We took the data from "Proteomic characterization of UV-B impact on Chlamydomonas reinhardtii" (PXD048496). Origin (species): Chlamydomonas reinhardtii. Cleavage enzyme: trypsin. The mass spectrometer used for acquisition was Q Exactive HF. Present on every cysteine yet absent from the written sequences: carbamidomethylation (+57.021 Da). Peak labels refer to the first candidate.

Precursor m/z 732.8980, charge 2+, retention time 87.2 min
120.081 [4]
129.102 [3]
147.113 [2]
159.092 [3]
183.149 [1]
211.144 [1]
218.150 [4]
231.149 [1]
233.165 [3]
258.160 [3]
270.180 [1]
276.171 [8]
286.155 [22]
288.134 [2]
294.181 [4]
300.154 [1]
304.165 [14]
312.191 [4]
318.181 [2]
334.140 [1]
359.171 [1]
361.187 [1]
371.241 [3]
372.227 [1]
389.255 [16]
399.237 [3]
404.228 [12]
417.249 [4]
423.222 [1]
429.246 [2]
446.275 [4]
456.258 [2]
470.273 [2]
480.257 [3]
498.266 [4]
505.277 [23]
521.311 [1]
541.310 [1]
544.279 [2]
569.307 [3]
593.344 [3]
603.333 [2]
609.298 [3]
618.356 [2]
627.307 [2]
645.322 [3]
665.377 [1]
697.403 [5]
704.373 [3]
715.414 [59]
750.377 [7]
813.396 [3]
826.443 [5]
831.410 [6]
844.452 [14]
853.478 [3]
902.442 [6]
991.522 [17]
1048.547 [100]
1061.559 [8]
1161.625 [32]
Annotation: y1 at 147.11; y2 at 218.15; y3 at 404.23; y4 at 505.28; y5 at 618.36; y6 at 715.41; y7 at 844.45; y8 at 991.52; y9 at 1048.55; y10 at 1161.63; b2 at 304.17; b3 at 417.25; b6 at 750.38; b9 at 1061.56; y6-H2O at 697.40; y7-H2O at 826.44; b2-H2O at 286.16; b3-H2O at 399.24; b4-H2O at 456.26; b5-H2O at 603.33; a1 at 129.10; a2 at 276.17; a3 at 389.26; internal-PI-CO at 183.15; internal-PI at 211.14; internal-TW at 288.13; internal-PIT-H2O at 294.18; internal-PIT at 312.19; internal-FLG at 318.18; internal-GFE at 334.14; internal-TWA at 359.17; internal-PITWA at 569.31; immonium F at 120.08; immonium W at 159.09
Peptide: [+27.9949]-KFLGFEPITWAK
Probability: 0.80
Other possibilities: K[+27.9949]FLGFEPITWAK [0.10]
Too few site-determining ions to place the modification firmly.
Species: Chlamydomonas reinhardtii